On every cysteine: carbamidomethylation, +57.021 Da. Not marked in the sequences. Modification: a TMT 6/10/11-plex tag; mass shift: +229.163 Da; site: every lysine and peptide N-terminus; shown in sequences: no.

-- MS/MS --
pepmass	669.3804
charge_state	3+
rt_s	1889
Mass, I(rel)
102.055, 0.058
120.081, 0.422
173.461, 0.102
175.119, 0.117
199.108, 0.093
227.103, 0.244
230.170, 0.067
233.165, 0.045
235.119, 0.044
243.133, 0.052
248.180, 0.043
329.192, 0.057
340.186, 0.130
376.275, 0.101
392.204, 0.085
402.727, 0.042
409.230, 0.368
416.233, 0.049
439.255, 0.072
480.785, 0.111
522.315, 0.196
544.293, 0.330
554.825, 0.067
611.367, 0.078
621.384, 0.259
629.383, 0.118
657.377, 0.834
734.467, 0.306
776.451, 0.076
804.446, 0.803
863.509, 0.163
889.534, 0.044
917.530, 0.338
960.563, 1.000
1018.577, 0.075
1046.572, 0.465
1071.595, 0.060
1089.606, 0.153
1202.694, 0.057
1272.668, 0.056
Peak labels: 102.055 -> immonium E; 120.081 -> immonium F; 175.119 -> y1; 199.108 -> internal EP-CO; 227.103 -> internal EP; 230.170 -> tag ion; 235.119 -> internal PH; 243.133 -> internal LE; 340.186 -> internal LEP; 392.204 -> y3-NH3; 409.230 -> y3; 416.233 -> b2; 439.255 -> internal PELV; 480.785 -> y8++; 522.315 -> y4; 544.293 -> b3; 621.384 -> y5; 629.383 -> a4; 657.377 -> b4; 734.467 -> y6; 776.451 -> a5; 804.446 -> b5; 863.509 -> y7; 889.534 -> a6; 917.530 -> b6; 960.563 -> y8; 1018.577 -> a7; 1046.572 -> b7; 1071.595 -> y9-H2O; 1089.606 -> y9; 1202.694 -> y10; 1272.668 -> b9
Best candidate: GEQLFLEPELVIPHR, probability 99%
PTMs: only the fixed ones | Precursor error: -0.3 ppm | Explained intensity: 93% | Cleavages seen: 12 of 14 | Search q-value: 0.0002 | Protein match: Sphingomyelin phosphodiesterase 4 (SMPD4, Q9NXE4) | Protein positions: 524-538 | Protein's organism: Homo sapiens | Measured neutral mass: 2005.119 Da

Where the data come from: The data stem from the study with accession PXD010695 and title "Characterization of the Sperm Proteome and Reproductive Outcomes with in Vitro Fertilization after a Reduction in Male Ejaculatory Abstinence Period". The sample originates from Homo sapiens. Sample conditions: material: sperm from semen; clinical group: normal. Protease used: trypsin. Acquisition details: instrument Orbitrap Fusion, fragmentation HCD.